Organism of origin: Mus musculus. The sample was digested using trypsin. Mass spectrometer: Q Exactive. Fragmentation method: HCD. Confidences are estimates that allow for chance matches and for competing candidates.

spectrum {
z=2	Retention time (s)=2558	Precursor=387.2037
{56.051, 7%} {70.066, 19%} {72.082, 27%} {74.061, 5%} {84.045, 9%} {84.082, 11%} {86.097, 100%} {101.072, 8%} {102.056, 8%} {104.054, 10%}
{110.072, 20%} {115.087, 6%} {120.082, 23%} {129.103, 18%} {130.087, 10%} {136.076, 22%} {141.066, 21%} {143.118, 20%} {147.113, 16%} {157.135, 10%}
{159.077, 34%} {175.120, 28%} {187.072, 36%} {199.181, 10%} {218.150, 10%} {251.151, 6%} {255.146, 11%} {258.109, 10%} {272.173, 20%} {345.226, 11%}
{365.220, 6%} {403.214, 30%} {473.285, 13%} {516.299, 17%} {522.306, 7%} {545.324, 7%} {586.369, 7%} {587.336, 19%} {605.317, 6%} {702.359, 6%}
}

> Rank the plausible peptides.
ADALMPR
Certainty: 99%

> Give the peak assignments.
86.097 Imm-L/I
187.072 b2
159.077 a2
403.214 y3
175.120 y1
272.173 y2
587.336 y5
70.066 Imm-P
516.299 y4
255.146 y2-NH3
258.109 b3
104.054 Imm-M
702.359 y6